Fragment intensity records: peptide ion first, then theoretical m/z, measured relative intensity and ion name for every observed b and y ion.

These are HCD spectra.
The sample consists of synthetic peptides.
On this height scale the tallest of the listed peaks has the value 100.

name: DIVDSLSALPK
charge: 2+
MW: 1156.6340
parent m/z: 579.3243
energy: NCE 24
peak	mz	rel. int.	annotation
1	147.113	2	y1
2	229.118	81	b2
3	244.166	27	y2
4	328.187	17	b3
5	357.250	5	y3
6	358.221	1	y7++
7	428.287	4	y4
8	443.214	5	b4
9	465.269	14	y9++
10	515.319	15	y5
11	521.811	1	y10++
12	530.246	4	b5
13	628.403	9	y6
14	643.330	2	b6
15	715.435	25	y7
16	730.362	1	b7
17	801.399	2	b8
18	830.462	80	y8
19	914.483	3	b9
20	929.530	100	y9

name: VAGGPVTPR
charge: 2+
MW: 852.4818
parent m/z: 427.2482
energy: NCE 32
peak	mz	rel. int.	annotation
1	171.113	31	b2
2	175.119	5	y1
3	228.134	5	b3
4	272.172	11	y2
5	285.174	33	y5++
6	313.685	6	y6++
7	342.195	1	y7++
8	373.219	18	y3
9	377.714	1	y8++
10	382.208	1	b5
11	472.288	11	y4
12	569.341	28	y5
13	626.362	14	y6
14	683.383	100	y7
15	754.421	46	y8

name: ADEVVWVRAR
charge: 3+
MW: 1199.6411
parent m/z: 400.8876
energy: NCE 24
peak	mz	rel. int.	annotation
1	175.119	2	y1
2	187.071	16	b2
3	201.632	1	y3++
4	246.156	1	y2
5	251.166	1	y4++
6	316.114	5	b3
7	344.206	11	y5++
8	393.740	35	y6++
9	402.257	1	y3
10	415.182	1	b4
11	443.275	38	y7++
12	501.326	1	y4
13	507.796	100	y8++
14	514.251	1	b5
15	565.309	67	y9++
16	687.405	2	y5
17	786.473	1	y6
18	955.500	1	b8

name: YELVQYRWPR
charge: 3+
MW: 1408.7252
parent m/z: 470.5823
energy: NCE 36
peak	mz	rel. int.	annotation
1	175.119	16	y1
2	272.172	13	y2
3	293.113	12	b2
4	389.211	5	y5++
5	406.197	1	b3
6	453.241	10	y6++
7	458.251	12	y3
8	502.775	31	y7++
9	559.317	100	y8++
10	623.838	66	y9++
11	777.415	1	y5
12	905.474	2	y6

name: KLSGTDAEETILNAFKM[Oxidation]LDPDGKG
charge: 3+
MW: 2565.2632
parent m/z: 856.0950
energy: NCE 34
peak	mz	rel. int.	annotation
1	204.134	13	y2
2	242.186	14	b2
3	261.156	41	y3
4	329.218	6	b3
5	376.183	6	y4
6	466.222	3	b9++
7	473.235	100	y5
8	487.287	2	b5
9	516.746	10	b10++
10	562.276	3	y10++
11	573.288	5	b11++
12	588.262	9	y6
13	602.314	13	b6
14	629.830	3	b12++
15	654.816	2	y12++
16	673.352	8	b7
17	701.346	6	y7
18	711.358	2	y13++
19	722.370	12	b14++
20	802.394	13	b8
21	848.382	6	y8
22	931.437	13	b9
23	933.469	4	b17++
24	976.477	7	y9
25	990.011	2	b18++
26	1032.484	26	b10
27	1047.525	15	b19++
28	1123.545	7	y10
29	1145.568	20	b11
30	1163.049	4	y22++
31	1194.582	3	y11
32	1258.652	6	b12
33	1308.625	5	y12
34	1421.709	3	y13

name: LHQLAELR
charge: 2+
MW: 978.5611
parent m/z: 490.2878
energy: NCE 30
peak	mz	rel. int.	annotation
1	175.119	6	y1
2	251.150	64	b2
3	288.203	21	y2
4	379.209	15	b3
5	417.246	2	y3
6	433.746	63	y7++
7	488.283	11	y4
8	492.293	2	b4
9	563.330	1	b5
10	601.367	35	y5
11	692.373	3	b6
12	729.425	100	y6
13	866.484	3	y7

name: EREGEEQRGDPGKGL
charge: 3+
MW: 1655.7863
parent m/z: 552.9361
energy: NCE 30
peak	mz	rel. int.	annotation
1	132.102	3	y1
2	189.123	12	y2
3	236.150	1	y5++
4	286.151	1	b2
5	317.218	4	y3
6	374.240	1	y4
7	415.194	1	b3
8	464.254	5	y9++
9	471.293	31	y5
10	507.734	2	b8++
11	528.775	1	y10++
12	536.244	1	b9++
13	593.758	100	b10++
14	601.258	2	b5
15	642.284	2	b11++
16	643.341	1	y7
17	670.795	28	b12++
18	686.329	1	y13++
19	730.300	4	b6
20	734.842	13	b13++
21	763.353	1	b14++
22	858.359	1	b7
23	1186.508	1	b10

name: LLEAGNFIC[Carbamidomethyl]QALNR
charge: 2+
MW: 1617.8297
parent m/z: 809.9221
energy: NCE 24
peak	mz	rel. int.	annotation
1	175.119	11	y1
2	227.175	58	b2
3	289.162	33	y2
4	356.218	34	b3
5	402.246	24	y3
6	427.255	16	b4
7	473.283	25	y4
8	484.277	7	b5
9	511.266	2	y8++
10	568.287	2	y9++
11	596.798	2	y10++
12	598.320	10	b6
13	601.342	22	y5
14	632.317	16	y11++
15	696.838	40	y12++
16	745.388	16	b7
17	753.380	12	y13++
18	761.372	100	y6
19	858.472	10	b8
20	874.456	71	y7
21	1018.503	2	b9
22	1021.525	43	y8
23	1135.568	28	y9
24	1146.561	3	b10
25	1192.589	62	y10
26	1217.598	7	b11
27	1263.626	44	y11
28	1330.682	4	b12
29	1392.669	33	y12
30	1444.725	2	b13